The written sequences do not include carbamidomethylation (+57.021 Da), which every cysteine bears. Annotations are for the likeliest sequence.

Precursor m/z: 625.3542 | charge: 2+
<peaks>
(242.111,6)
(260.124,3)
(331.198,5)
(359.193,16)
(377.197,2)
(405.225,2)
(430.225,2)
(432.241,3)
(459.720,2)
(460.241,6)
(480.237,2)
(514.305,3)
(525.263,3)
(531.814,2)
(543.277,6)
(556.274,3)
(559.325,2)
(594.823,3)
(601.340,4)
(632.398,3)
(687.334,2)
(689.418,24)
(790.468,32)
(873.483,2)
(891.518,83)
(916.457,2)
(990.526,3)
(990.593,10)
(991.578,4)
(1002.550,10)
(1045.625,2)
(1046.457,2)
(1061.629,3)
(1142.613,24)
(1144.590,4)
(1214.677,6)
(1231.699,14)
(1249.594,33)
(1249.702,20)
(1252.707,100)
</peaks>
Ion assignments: 632.398 -> y5, 689.418 -> y6 +G, 790.468 -> y7 +T, 891.518 -> y8 +T, 990.593 -> y9 +V, 1061.629 -> y10 +A, 260.124 -> b3 +STA, 359.193 -> b4 +V, 460.241 -> b5 +T, 990.526 -> b10, 242.111 -> b3-H2O, 543.277 -> b6-H2O, 687.334 -> b8-H2O, 331.198 -> a4, 1249.702 -> prec
Candidate: STAVTTGSAK(+86.04)IK - 0.85; alternatively STAVTTGSAKIK(+86.04) - 0.05
PTMs: hydroxyisobutyrylation on K10; Elemental formula: C53H96N14O20; Calculated mass: 1248.6925 Da; Matched intensity: 48%; Cleavages seen: 7 of 11; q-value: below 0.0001; Observed mass: 1248.694 Da; Order taken from the database: S1-T2, S8-K10, I11-K12

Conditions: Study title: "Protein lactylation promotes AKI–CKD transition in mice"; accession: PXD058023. The material is from Mus musculus. Conditions of this sample: material: kidney. For digestion, trypsin was used. Mass spectrometer used: timsTOF Pro. Where isotope peaks gave a fragment's charge, it was converted to its singly charged m/z.